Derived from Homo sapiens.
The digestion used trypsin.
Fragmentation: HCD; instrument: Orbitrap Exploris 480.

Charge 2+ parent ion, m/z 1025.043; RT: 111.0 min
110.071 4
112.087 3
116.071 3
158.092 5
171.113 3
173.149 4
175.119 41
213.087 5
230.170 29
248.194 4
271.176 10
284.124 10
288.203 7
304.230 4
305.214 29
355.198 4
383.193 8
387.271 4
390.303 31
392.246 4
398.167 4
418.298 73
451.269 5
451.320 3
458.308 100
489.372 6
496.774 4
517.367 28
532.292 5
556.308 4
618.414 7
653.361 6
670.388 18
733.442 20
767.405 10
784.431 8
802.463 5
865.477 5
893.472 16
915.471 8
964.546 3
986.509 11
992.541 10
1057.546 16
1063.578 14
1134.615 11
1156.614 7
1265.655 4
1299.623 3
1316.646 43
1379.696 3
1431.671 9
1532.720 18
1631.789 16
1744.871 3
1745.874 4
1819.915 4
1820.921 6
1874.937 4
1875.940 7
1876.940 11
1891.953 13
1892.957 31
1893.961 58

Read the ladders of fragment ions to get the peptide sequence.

At charge 2+, a precursor m/z of 1025.043 gives a neutral mass of 2048.071 Da.

y series (read from the C-terminus; start 19.018, water plus a proton):
y1 175.119: +156.101 = R
y2 288.203: +113.084 = L/I
y3 387.271: +99.068 = V
y4 458.308: +71.037 = A
y6 670.388: +212.080 = tentatively D + P, order unknown
y7 784.431: +114.043 = N
y8 915.471: +131.040 = M
y9 986.509: +71.038 = A
y10 1057.546: +71.037 = A
y11 1156.614: +99.068 = V
y12 1316.646: +160.032 = C(+57.02)
y13 1431.671: +115.025 = D
y14 1532.720: +101.049 = T
y15 1631.789: +99.069 = V
Delta mass, final y ion to intact peptide (MH+): 417.29 = L/I with the terminal +304.21

b series (read from the N-terminus; start 1.007, a proton):
b1 418.298: +417.291 = L/I with the terminal +304.21
b2 517.367: +99.069 = V
b3 618.414: +101.047 = T
b4 733.442: +115.028 = D
b5 893.472: +160.030 = C(+57.02)
b6 992.541: +99.069 = V
b7 1063.578: +71.037 = A
b8 1134.615: +71.037 = A
b9 1265.655: +131.040 = M
b10 1379.696: +114.041 = N

The steps fix [TMTpro]-LVTDC[Carbamidomethyl]VAAMN[gap 212.080]AVLR, where a mass stands for residues that they leave open. Mass does not tell L from I, so L stands for either.

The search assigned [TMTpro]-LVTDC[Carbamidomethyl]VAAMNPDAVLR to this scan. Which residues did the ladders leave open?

The gap of 212.080 is PD, calculated 212.080.
The whole peptide comes to 2048.072 Da, against 2048.071 measured.

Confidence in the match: confident, 99%
Fragment assignments: y4 at 458.308; b1 at 418.298; y12 at 1316.646; y1 at 175.119; a1 at 390.303; whole tag at 305.214; b2 at 517.367; b4 at 733.442; y6 at 670.388; y14 at 1532.720; y15 at 1631.789; b5 at 893.472; y10 at 1057.546; b7 at 1063.578; b8 at 1134.615; y9 at 986.509; b6 at 992.541; int. PDA at 284.124; y7-NH3 at 767.405; y2-NH3 at 271.176; y13 at 1431.671; y7 at 784.431; y8 at 915.471; int. PDAV at 383.193; y11 at 1156.614; b3 at 618.414; y2 at 288.203; a2 at 489.372; y6-NH3 at 653.361; a5 at 865.477; y1-NH3 at 158.092; int. PD at 213.087; y5-NH3 at 556.308; y3 at 387.271; b9 at 1265.655; b14-NH3 M+1 at 1745.874; int. NPDA at 398.167; b10 at 1379.696; b14-NH3 at 1744.871; a6 at 964.546; immonium R-NH3 at 112.087; int. VA at 171.113; y12-NH3 at 1299.623